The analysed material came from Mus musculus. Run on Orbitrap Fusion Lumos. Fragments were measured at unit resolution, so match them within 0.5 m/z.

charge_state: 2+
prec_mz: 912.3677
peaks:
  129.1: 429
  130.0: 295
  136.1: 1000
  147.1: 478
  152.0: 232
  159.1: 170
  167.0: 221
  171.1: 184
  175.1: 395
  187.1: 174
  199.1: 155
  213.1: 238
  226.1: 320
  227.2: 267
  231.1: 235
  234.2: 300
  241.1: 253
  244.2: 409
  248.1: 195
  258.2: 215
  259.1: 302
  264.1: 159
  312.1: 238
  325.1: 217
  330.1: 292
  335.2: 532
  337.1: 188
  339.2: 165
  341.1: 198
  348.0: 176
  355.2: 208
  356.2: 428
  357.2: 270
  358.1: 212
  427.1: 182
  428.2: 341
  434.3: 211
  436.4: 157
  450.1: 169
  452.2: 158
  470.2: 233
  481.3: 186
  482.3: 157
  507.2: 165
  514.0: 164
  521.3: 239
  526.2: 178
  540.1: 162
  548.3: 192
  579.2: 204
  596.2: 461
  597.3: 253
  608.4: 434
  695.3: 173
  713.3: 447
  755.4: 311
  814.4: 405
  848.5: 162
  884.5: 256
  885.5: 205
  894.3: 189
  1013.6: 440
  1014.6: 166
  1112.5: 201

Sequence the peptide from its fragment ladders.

Charge 2+ and m/z 912.3677 put the neutral mass of the precursor at 1822.721 Da.

Take water plus a proton (19.018) as the start and read the y series from the C-terminus:
y1 147.1: +128.1 = K/Q
y2 234.2: +87.1 = S
y3 335.2: +101.0 = T
y4 434.3: +99.1 = V
y5 521.3: +87.0 = S
y6 608.4: +87.1 = S
y7 755.4: +147.0 = F
y8 884.5: +129.1 = E
y9 1013.6: +129.1 = E
y10 1112.5: +98.9 = V
What is left from the last y ion to MH+: 711.2 = an open gap

From the N-terminus, the b series, with one proton (1.007) as its origin:
b2 259.1: +258.1 = maybe E + E
b(n) 540.1: +281.0 = an open gap

Given the precursor mass, the b ion at 540.1 and the y ion at 1112.5 break bonds that are 172.1 apart: possibly A + T, or D + G (order not shown)

These singly charged ions give only part of the sequence: <gap 258.1><gap 281.0><gap 172.1>VEEFSSVTS(K/Q).

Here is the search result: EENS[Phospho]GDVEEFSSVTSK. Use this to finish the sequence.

Gap 258.1 -> EE (258.085)
Gap 281.0 -> NS[Phospho] (281.041)
Gap 172.1 -> GD (172.048)
The whole peptide comes to 1822.715 Da, against 1822.721 measured.

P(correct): 99%
Assignments: 129.1 y1-H2O+, 147.1 y1+, 231.1 a2+, 234.2 y2+, 241.1 b2-H2O+, 259.1 b2+, 335.2 y3+, 355.2 b3-H2O+, 356.2 b3-NH3+, 434.3 y4+, 507.2 y9++, 521.3 y5+, 540.1 b4+, 579.2 b5-H2O+, 608.4 y6+, 695.3 b6-NH3+, 713.3 b7-H3PO4+, 755.4 y7+, 884.5 y8+, 1013.6 y9+, 1014.6 y9+ isotope, 1112.5 y10+